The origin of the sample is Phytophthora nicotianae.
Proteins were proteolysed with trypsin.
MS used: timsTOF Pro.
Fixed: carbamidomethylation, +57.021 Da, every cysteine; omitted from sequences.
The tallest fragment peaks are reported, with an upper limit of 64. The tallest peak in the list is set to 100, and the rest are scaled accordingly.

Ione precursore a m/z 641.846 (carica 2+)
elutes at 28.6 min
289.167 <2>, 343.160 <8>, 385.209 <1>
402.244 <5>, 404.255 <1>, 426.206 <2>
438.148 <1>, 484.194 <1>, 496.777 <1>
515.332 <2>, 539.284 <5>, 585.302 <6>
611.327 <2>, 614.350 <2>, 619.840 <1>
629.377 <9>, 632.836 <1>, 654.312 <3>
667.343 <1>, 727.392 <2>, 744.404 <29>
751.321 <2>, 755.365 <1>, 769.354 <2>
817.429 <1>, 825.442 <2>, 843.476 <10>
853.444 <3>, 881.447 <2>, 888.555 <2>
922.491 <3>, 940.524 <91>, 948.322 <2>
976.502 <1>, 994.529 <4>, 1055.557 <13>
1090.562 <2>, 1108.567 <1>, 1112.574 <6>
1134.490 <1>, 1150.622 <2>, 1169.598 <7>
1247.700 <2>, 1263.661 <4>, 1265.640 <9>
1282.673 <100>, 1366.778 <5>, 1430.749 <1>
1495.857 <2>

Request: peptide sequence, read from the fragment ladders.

The neutral mass is 1281.677 Da for the 2+ precursor at m/z 641.846.

y-ion ladder, read starting at the C-terminus, from H2O plus a proton (19.018):
y2 289.167: +270.149 = a gap consistent with N + R
y3 402.244: +113.077 = L/I
y4 515.332: +113.088 = L/I
y5 629.377: +114.045 = N
y6 744.404: +115.027 = D
y7 843.476: +99.072 = V
y8 940.524: +97.048 = P
y9 1055.557: +115.033 = D
y10 1112.574: +57.017 = G
y11 1169.598: +57.024 = G
The last y ion falls 113.09 short of MH+, which corresponds to L/I

b fragments, read from the N-terminus, starting with one proton (1.007):
b? 343.160: +342.153 = a gap, left open
b? 539.284: +196.124 = a gap consistent with P + V
b? 654.312: +115.028 = D
b? 881.447: +227.135 = a gap consistent with A + R, or L/I + N, or Q + V
b? 994.529: +113.082 = L/I
b? 1108.567: +114.038 = N
Whole peptide (MH+, less water) minus the last b ion: 156.11 = R

The assignment is LGGDPVDNLINR, and calculation gives its mass as 1281.668 Da. The mass differences alone cannot distinguish L from I.

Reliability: confident, 99%
Annotated peaks: 289.167 (y2), 343.160 (b4), 402.244 (y3), 515.332 (y4), 539.284 (b6), 585.302 (y11++), 629.377 (y5), 632.836 (p-H2O++), 654.312 (b7), 744.404 (y6), 751.321 (b8-NH3), 843.476 (y7), 853.444 (a9), 881.447 (b9), 940.524 (y8), 994.529 (b10), 1055.557 (y9), 1090.562 (b11-H2O), 1108.567 (b11), 1112.574 (y10), 1169.598 (y11), 1282.673 (p)